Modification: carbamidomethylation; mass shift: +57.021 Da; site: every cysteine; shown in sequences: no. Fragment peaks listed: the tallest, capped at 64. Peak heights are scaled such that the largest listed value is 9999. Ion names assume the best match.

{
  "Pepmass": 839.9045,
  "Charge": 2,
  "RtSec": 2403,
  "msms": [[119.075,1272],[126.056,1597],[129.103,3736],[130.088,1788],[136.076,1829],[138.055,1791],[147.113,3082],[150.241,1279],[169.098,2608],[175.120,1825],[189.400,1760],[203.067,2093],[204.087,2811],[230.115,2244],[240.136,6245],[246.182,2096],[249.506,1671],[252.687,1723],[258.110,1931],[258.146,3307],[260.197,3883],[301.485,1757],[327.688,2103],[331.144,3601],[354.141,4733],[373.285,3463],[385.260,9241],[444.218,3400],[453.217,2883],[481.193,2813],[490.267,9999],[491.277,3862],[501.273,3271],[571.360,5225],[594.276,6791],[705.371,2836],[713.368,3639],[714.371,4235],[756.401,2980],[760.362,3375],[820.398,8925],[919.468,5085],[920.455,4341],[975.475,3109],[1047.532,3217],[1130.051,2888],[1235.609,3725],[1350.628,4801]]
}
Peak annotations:
- y1-H2O, 129.10
- y1-NH3, 130.09
- y1, 147.11
- b2-H2O, 169.10
- SAA internal, 230.12
- b3-H2O, 240.14
- y2, 246.18
- AAD internal, 258.11
- b3, 258.15
- b5, 444.22
- y4, 490.27
- y7, 705.37
- y8-CH4SO, 756.40
- b8, 760.36
- y8, 820.40
- y9, 919.47
- y10, 1047.53
- y12, 1235.61
- y13, 1350.63
Peptide: VSAADSTQVDGGTPM(+15.99)VK, probability 99%
Modifications: oxidation on M15; Molecular formula: C68H115N19O28S; Calculated mass: 1677.7880 Da; Precursor mass error: +3.9 ppm; Explained intensity: 45%; Cleavages seen: 10 of 16; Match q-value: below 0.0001; From protein: Band 4.1-like protein 1 (Epb41l1, Q9Z2H5); Protein positions: 720-736; Precursor neutral mass: 1677.794 Da; Stretches of unproven order: V1-A3, S6-T7, G11-T13, P14-M15

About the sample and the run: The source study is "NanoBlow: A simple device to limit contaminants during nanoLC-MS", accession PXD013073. Derived from Mus musculus. Experimental condition: material: brain tryptic digest; dose: 100 ng peptide injected. The protease used was trypsin. MS instrument: Q Exactive | fragmentation: HCD.